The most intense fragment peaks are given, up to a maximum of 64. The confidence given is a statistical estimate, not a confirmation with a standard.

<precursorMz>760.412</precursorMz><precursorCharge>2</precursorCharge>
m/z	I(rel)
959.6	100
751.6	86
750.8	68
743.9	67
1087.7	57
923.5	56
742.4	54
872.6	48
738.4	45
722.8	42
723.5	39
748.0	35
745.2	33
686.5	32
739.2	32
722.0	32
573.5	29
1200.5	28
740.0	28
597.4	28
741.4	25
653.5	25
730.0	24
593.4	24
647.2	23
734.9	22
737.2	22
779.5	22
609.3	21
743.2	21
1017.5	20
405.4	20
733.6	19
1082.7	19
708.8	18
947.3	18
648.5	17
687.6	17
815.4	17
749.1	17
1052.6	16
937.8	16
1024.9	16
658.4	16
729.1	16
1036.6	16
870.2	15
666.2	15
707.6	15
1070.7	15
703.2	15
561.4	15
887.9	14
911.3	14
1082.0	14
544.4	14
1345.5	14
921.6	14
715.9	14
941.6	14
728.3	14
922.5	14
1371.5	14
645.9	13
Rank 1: FTALQSGEIDVLAR
Probability correct: 99%
Modifications: none
Elemental formula: C67H110N18O22
Calculated monoisotopic mass: 1518.8042 Da
Measured neutral mass: 1518.809 Da
Residues the ladder does not order: F1-L4, D10-R14
Assigned peaks:
mz,ion
405.4,a4
544.4,b5-NH3
561.4,b5
573.5,y5
648.5,b6
686.5,y6
687.6,y6+i
751.6,precursor-H2O^2
815.4,y7
872.6,y8
941.6,y9-H2O
959.6,y9
1087.7,y10

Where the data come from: Species in the dataset: Bathymodiolus thermophilus and Bathymodiolus azoricus. Protease: trypsin. Fragment masses are of low resolution, good to about 0.5 m/z.